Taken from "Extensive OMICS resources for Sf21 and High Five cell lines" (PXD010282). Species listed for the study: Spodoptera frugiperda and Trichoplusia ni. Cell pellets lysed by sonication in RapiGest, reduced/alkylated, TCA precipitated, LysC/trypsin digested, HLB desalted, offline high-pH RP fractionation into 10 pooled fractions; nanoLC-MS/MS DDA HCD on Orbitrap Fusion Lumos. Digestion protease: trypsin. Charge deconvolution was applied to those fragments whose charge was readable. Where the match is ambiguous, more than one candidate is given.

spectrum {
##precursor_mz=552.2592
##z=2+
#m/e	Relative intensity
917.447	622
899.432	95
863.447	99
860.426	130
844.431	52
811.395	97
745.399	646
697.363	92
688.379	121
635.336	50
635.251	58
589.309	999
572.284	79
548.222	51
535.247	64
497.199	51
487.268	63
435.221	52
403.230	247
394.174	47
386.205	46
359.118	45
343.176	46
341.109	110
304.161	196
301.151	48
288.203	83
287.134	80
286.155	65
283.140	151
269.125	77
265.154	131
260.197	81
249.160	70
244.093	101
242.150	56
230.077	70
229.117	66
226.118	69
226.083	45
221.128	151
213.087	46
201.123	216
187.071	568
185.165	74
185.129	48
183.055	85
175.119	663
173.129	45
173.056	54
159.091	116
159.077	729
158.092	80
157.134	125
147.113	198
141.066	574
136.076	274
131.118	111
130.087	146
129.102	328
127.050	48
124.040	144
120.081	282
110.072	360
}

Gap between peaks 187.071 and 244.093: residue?
Here the gap is 57.022, a match for glycine (G) with its residue mass of 57.021.

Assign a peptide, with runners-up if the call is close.
GEGDGVWVER
P(correct): 99%
Next best: none close

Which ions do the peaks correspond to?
{"y1-NH3+": 158.092, "a2+": 159.077, "imm. W": 159.091, "int. GD": 173.056, "y1+": 175.119, "b2+": 187.071, "int. VE-CO": 201.123, "b3-H2O+": 226.083, "int. VE": 229.117, "int. GDG": 230.077, "b3+": 244.093, "int. VW": 286.155, "y2-NH3+": 287.134, "y2+": 304.161, "b4-H2O+": 341.109, "int. GVW": 343.176, "b4+": 359.118, "y3-NH3+": 386.205, "y3+": 403.230, "b6-H2O+": 497.199, "y4-NH3+": 572.284, "y4+": 589.309, "y5+": 688.379, "y6+": 745.399, "y7+": 860.426, "y8-H2O+": 899.432, "y8+": 917.447}

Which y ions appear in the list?
y1, y2, y3, y4, y5, y6, y7 and y8.

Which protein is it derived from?
Elongator complex protein 2 (SFRICE_017755, A0A2H1WPH4, Spodoptera frugiperda), residues 316 to 325 (other genes whose proteins hold it: 1).

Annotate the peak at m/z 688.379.
The ion observed at m/z 688.379 is y5+. It represents the last 5 residues (VWVER), charge 1+.